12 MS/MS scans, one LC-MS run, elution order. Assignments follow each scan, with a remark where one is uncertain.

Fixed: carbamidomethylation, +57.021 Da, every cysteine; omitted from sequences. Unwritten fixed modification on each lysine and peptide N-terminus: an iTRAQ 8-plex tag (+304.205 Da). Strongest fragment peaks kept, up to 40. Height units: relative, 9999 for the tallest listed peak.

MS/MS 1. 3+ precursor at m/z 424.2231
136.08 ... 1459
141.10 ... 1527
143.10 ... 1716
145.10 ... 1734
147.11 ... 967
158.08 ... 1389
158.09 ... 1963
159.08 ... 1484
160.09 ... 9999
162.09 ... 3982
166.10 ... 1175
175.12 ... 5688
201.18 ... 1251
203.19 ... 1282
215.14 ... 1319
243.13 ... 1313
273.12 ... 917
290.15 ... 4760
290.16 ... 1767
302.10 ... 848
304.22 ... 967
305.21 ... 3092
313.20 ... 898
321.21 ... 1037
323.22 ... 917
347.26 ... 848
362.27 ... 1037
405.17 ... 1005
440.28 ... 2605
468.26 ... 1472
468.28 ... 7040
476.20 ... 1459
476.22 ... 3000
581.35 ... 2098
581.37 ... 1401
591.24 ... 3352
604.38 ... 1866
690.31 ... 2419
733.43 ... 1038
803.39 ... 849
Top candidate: YIVDADDR (0.99)
Bonds covered: 7 of 7
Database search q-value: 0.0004
Organism: Mus musculus
Matched peaks: 136.08 Imm-Y; 158.09 y1-17; 175.12 y1; 273.12 y2-17; 290.15 y2; 302.10 internal DAD; 305.21 tag ion; 405.17 y3; 440.28 a1; 468.28 b1; 476.22 y4; 581.35 b2; 591.24 y5; 690.31 y6; 803.39 y7

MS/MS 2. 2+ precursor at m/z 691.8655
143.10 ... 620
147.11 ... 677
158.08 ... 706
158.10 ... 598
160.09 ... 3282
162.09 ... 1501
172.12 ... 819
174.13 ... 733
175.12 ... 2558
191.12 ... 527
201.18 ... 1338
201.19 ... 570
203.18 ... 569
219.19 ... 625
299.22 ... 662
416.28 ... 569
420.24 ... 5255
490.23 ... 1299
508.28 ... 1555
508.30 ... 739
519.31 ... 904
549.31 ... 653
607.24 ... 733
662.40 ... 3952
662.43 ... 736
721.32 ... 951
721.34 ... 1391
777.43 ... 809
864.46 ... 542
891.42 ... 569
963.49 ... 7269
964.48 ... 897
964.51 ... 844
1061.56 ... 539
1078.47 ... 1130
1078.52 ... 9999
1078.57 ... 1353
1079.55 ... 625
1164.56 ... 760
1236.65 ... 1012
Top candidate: DGITMAPAFR (0.55); alternatively DWVLNEFR (0.10)
The evidence is split between these peptides.
Matched peaks, taking the likeliest candidate: 158.10 y1-17; 175.12 y1; 420.24 b1; 963.49 y9; 1061.56 b8

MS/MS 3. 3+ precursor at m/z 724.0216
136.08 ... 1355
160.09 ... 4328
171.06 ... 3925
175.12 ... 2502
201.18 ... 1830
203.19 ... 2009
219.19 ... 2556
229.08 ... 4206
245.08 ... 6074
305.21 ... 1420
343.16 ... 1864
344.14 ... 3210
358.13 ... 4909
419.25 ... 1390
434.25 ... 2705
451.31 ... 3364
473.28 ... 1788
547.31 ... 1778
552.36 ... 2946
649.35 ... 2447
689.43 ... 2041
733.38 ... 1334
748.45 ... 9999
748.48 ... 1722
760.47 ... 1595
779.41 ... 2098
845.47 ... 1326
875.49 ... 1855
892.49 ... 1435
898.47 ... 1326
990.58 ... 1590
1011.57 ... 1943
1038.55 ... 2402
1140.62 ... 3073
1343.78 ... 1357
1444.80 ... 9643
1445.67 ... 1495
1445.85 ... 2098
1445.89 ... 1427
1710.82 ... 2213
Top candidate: NQGEEEGTEIDTLQFR (0.90)
Bonds covered: 6 of 15
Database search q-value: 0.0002
Organism: Mus musculus
Matched peaks: 175.12 y1; 305.21 tag ion; 419.25 b1; 547.31 b2; 733.38 b4; 779.41 y6; 892.49 y7

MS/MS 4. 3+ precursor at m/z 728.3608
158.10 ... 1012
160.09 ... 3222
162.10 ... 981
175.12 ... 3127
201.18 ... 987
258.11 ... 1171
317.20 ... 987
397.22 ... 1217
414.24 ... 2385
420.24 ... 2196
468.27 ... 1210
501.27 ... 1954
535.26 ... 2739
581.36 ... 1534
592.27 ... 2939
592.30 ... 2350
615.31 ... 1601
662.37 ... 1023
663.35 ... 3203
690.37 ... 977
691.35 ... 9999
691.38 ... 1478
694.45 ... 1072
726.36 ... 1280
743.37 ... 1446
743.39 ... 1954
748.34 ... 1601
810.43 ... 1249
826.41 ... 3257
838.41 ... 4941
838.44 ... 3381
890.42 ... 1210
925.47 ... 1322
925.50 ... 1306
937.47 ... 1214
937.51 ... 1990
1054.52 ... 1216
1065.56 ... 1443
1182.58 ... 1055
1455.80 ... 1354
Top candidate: DDGVFVQEVM(+15.99)QNSPAAR (0.99)
Bonds covered: 14 of 16
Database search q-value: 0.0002
Organism: Mus musculus
Matched peaks: 175.12 y1; 258.11 internal QE; 317.20 y3; 397.22 y4-17; 414.24 y4; 420.24 b1; 501.27 y5; 535.26 b2; 592.30 b3; 615.31 y6; 691.35 b4; 726.36 y7-17; 743.37 y7; 810.43 a5; 826.41 y8-64; 838.44 b5; 890.42 y8; 937.51 b6; 1054.52 y10-64; 1065.56 b7; 1182.58 y11-64

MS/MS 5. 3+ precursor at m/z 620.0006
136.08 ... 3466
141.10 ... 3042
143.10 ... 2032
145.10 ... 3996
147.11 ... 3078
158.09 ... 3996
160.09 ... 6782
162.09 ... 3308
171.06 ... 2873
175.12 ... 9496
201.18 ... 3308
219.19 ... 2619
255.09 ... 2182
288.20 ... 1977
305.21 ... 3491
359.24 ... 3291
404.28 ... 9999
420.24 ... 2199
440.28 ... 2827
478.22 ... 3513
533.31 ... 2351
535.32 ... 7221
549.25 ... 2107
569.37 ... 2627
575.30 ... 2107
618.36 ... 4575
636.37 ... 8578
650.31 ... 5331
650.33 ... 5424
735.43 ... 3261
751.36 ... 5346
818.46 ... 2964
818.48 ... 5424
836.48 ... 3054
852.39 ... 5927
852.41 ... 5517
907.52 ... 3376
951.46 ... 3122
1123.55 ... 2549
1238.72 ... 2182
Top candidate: VMTVTAVTTTATSDR (0.99)
Bonds covered: 11 of 14
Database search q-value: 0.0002
Organism: Mus musculus
Matched peaks: 158.09 y1-17; 175.12 y1; 305.21 tag ion; 404.28 b1; 478.22 y4; 535.32 b2; 618.36 b3-18; 636.37 b3; 650.31 y6; 735.43 b4; 751.36 y7; 818.48 b5-18; 836.48 b5; 852.41 y8; 907.52 b6; 951.46 y9; 1123.55 y11

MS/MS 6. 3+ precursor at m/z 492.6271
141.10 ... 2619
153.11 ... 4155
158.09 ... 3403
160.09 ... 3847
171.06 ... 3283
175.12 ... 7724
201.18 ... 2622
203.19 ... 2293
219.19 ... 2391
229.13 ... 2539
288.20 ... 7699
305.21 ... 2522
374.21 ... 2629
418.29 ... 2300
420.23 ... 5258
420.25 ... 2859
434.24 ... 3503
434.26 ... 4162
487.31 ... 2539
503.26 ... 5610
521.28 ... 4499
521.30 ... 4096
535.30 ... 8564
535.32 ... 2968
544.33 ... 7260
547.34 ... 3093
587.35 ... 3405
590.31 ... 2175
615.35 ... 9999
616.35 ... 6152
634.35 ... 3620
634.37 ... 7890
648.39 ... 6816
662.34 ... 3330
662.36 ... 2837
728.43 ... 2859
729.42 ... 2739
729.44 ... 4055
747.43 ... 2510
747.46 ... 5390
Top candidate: TELVLLEQAR (0.99)
Bonds covered: 7 of 9
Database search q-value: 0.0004
Organism: Mus musculus
Matched peaks: 158.09 y1-17; 175.12 y1; 229.13 y2-17; 374.21 y3; 503.26 y4; 535.30 b2; 616.35 y5; 648.39 b3; 729.42 y6; 729.44 b4-18; 747.46 b4

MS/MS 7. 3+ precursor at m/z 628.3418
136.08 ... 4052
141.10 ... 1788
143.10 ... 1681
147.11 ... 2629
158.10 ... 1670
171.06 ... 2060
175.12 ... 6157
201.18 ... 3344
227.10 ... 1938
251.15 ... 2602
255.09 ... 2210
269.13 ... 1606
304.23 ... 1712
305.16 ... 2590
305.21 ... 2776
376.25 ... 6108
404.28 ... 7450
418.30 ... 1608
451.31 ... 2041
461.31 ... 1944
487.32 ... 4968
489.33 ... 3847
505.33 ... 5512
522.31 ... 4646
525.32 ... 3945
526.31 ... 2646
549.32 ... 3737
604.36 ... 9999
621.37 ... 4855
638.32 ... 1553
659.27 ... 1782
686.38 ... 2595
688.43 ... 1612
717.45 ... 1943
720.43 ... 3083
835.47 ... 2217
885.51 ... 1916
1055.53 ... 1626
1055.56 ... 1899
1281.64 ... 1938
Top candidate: VTPPEGYDVVTVFR (0.99)
Bonds covered: 10 of 13
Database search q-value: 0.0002
Organism: Mus musculus
Matched peaks: 136.08 Imm-Y; 158.10 y1-17; 175.12 y1; 227.10 internal PE; 305.16 y2-17; 305.21 tag ion; 404.28 b1; 487.32 b2-18; 505.33 b2; 522.31 y4; 604.36 y5-17; 621.37 y5; 659.27 internal PPEGYD; 720.43 y6; 835.47 y7; 885.51 b6; 1055.56 y9; 1281.64 y11

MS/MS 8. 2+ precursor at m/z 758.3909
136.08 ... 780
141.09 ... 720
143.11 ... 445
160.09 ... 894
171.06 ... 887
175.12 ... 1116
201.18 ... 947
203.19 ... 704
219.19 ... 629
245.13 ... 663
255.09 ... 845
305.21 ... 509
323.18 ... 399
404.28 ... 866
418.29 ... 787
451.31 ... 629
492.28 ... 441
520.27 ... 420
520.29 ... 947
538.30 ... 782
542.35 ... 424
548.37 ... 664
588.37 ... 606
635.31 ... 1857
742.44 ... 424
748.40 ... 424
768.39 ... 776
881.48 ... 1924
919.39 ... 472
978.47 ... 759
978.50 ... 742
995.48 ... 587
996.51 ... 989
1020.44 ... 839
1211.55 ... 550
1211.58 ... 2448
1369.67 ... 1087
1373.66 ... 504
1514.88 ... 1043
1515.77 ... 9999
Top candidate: no confident match

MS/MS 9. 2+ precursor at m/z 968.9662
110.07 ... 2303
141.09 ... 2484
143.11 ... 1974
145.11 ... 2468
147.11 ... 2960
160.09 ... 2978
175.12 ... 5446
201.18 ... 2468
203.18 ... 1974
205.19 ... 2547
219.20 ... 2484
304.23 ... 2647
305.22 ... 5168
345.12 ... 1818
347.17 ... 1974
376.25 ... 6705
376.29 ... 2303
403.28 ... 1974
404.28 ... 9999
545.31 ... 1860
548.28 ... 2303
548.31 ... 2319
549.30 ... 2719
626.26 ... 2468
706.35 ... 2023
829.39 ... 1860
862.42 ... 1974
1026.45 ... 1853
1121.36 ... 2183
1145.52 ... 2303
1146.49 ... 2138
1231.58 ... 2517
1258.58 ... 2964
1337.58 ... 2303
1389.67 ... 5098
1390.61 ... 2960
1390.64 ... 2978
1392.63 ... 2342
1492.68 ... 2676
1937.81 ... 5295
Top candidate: no confident match

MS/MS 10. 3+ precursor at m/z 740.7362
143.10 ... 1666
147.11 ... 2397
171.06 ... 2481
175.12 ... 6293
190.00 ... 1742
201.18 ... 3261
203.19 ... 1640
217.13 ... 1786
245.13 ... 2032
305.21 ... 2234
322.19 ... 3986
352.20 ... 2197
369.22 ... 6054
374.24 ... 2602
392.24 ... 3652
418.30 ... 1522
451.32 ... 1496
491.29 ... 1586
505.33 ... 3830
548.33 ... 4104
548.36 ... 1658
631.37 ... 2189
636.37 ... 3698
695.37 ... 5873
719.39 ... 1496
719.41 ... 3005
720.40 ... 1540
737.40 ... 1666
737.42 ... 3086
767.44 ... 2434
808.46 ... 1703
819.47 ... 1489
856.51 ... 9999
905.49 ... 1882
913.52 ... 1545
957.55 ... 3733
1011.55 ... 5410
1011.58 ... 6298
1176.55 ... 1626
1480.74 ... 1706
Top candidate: SLMTVSASQPFGELVPPR (0.90)
Bonds covered: 8 of 17
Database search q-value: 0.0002
Organism: Mus musculus
Matched peaks: 175.12 y1; 305.21 tag ion; 352.20 y3-17; 369.22 y3; 392.24 b1; 505.33 b2; 636.37 b3; 719.41 b4-18; 737.42 b4; 767.44 y7; 905.49 b6-18; 1011.55 y9

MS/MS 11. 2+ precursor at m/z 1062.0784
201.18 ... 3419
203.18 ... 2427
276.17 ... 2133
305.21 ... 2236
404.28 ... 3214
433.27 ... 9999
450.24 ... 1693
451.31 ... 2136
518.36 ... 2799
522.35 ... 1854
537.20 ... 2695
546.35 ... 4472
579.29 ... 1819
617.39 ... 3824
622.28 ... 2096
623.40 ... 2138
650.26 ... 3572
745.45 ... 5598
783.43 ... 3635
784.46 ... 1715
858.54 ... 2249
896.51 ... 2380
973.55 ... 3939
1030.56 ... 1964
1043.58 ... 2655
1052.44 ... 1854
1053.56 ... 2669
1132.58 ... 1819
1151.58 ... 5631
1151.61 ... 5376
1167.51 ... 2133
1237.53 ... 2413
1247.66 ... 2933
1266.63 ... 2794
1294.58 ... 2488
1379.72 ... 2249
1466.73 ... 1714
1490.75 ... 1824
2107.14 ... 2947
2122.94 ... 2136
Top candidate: ETLLDTELASAAAGTSLR (0.60); alternatively RPFLCRESLSGQAAAR (0.10)
The evidence is split between these peptides.
Matched peaks, taking the likeliest candidate: 305.21 tag ion; 1053.56 prec-17^2+; 1247.66 y13

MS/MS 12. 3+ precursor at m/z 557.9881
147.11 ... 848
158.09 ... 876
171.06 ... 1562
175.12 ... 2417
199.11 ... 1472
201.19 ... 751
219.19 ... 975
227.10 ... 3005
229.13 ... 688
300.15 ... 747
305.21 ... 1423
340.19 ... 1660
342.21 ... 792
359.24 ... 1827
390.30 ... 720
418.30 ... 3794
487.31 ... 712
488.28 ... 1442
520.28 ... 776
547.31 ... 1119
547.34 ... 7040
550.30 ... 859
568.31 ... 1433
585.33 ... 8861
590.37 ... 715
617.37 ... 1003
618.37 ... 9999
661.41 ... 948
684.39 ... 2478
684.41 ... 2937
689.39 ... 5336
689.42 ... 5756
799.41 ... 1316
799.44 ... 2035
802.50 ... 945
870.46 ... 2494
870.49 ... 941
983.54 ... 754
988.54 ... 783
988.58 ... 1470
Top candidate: LEAALADVPELAR (0.99)
Bonds covered: 11 of 12
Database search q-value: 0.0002
Matched peaks: 158.09 y1-17; 175.12 y1; 199.11 internal PE-28; 227.10 internal PE; 229.13 y2-17; 300.15 internal LAD; 305.21 tag ion; 340.19 internal PEL; 342.21 y3-17; 359.24 y3; 390.30 a1; 418.30 b1; 488.28 y4; 547.34 b2; 568.31 y5-17; 585.33 y5; 590.37 a3; 618.37 b3; 661.41 a4; 684.39 y6; 689.42 b4; 799.44 y7; 802.50 b5; 870.46 y8; 983.54 y9; 988.54 b7

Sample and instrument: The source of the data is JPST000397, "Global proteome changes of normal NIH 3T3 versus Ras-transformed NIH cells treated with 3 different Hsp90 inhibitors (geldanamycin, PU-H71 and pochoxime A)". The origin of the sample is Mus musculus. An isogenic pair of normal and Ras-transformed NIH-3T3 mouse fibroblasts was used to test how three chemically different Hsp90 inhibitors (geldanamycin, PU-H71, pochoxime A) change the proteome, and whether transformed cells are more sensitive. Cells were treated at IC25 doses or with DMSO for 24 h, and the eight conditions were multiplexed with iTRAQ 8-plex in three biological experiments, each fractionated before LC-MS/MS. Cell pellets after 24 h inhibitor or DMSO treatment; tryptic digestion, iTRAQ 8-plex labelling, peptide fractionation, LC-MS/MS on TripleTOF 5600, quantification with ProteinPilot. Conditions of this sample: material: cultured fibroblast cells; time: 24 h treatment; medium: DMEM with 10% fetal bovine serum; mixed in run: normal NIH-3T3 and Ras-transformed NIH-3T3 cells treated with vehicle (DMSO), geldanamycin, PU-H71 or pochoxime A. Protease used: trypsin. The mass spectrometer was TripleTOF 5600.